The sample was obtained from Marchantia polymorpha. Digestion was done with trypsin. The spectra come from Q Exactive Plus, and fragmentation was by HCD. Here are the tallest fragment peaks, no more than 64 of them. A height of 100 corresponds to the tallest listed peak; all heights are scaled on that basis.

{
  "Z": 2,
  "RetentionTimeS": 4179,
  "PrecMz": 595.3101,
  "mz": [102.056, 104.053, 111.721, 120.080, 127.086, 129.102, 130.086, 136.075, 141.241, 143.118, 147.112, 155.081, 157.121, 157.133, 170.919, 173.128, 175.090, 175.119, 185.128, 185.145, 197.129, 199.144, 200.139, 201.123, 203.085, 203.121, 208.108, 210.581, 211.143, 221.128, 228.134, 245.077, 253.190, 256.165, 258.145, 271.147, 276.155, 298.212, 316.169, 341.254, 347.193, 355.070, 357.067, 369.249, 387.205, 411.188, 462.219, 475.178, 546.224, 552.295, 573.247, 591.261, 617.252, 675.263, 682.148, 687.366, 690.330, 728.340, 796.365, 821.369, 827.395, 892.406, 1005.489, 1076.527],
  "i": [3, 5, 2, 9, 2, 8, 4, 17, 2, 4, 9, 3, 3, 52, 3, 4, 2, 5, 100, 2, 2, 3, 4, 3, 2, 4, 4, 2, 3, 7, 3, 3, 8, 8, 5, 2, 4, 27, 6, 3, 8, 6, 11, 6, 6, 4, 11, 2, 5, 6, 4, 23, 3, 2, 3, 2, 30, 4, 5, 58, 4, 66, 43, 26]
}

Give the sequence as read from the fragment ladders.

Neutral precursor mass: 1188.606 Da, from m/z 595.3101 at charge 2+.

Reading the y ions from the C-terminus, with water plus a proton (19.018) as the start:
y1 147.112: +128.094 = K
y2 276.155: +129.043 = E
y3 347.193: +71.038 = A
y4 462.219: +115.026 = D
y5 591.261: +129.042 = E
y6 690.330: +99.069 = V
y7 821.369: +131.039 = M
y8 892.406: +71.037 = A
y9 1005.489: +113.083 = L/I
y10 1076.527: +71.038 = A
MH+ minus the last y ion: 113.09 = L/I

We read the b series from the N-terminus, starting from a proton (1.007):
b2 185.128: +184.121 = tentatively A + L/I, order unknown
b3 298.212: +113.084 = L/I
b4 369.249: +71.037 = A

IALAMVEDAEK, calculated mass 1188.606 Da, is the peptide that was matched. The steps do not tell L from I, so the letters chosen there are not shown by the ladders.

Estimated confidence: confident, 99%
Marked peaks: Imm-E at 102.056, Imm-M at 104.053, y1-H2O at 129.102, y1-NH3 at 130.086, y1 at 147.112, a2 at 157.133, internal AM-CO at 175.090, b2 at 185.128, internal AM at 203.085, internal ED at 245.077, internal ALA at 256.165, y2-H2O at 258.145, y2 at 276.155, b3 at 298.212, internal LAM at 316.169, a4 at 341.254, y3 at 347.193, b4 at 369.249, internal ALAM at 387.205, y7++ at 411.188, y4 at 462.219, y5-H2O at 573.247, y5 at 591.261, y6 at 690.330, y7 at 821.369, y8 at 892.406, y9 at 1005.489, y10 at 1076.527